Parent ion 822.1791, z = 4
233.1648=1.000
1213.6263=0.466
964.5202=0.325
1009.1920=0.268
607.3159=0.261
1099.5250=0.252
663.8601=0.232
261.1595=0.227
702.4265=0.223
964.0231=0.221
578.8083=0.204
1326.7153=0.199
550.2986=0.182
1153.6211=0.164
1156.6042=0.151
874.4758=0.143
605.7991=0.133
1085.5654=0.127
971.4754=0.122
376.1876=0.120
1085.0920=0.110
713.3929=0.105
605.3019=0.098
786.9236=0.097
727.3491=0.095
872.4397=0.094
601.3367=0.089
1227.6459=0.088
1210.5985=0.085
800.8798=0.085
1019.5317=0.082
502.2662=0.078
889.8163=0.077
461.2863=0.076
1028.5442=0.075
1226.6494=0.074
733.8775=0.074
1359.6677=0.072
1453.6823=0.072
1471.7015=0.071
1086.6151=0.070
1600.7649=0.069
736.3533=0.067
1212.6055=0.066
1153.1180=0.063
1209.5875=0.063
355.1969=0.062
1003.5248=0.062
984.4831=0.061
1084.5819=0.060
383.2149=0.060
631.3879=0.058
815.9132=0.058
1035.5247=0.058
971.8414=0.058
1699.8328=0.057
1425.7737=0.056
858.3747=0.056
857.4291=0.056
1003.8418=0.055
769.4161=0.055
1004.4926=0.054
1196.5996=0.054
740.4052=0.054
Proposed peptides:
1. FLDEDTIFHLQPSGLFVIGGPQGDAGLTGRK 0.99
Chemical formula: C149H229N39O45; Theoretical neutral mass: 3284.6830 Da; Mass error: +1.3 ppm; Cleavages seen: 17 of 30; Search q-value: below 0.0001; Protein: S-adenosylmethionine synthase (NEMVEDRAFT_v1g237177, A7SEP5); Taxon: Nematostella vectensis
Annotated peaks:
ion	m/z
a2	233.1648
b2	261.1595
internal PSGL	355.1969
b3	376.1876
y4	461.2863
internal PSGLF	502.2662
y11(2+)	550.2986
y12(2+)	578.8083
internal PSGLFV	601.3367
y13(2+)	607.3159
y6	631.3879
y14(2+)	663.8601
y7	702.4265
y15(2+)	713.3929
y16(2+)	786.9236
b14(2+)	800.8798
b15(2+)	857.4291
y9	874.4758
y20(2+)	964.0231
y20(2+)+i	964.5202
b17-H2O(2+)	971.4754
y29(3+)	1009.1920
y21-NH3(2+)	1019.5317
y22(2+)	1084.5819
y22(2+)+i	1085.0920
y23(2+)	1153.1180
y23(2+)+i	1153.6211
y12	1156.6042
y13-NH3	1196.5996
y13	1213.6263
y24(2+)	1226.6494
y14	1326.7153
b11	1359.6677
y15	1425.7737
b14	1600.7649

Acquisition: Sampled organism(s): Nematostella vectensis. Digestion enzyme: trypsin. Spectra were acquired by HCD fragmentation; the instrument was Q Exactive.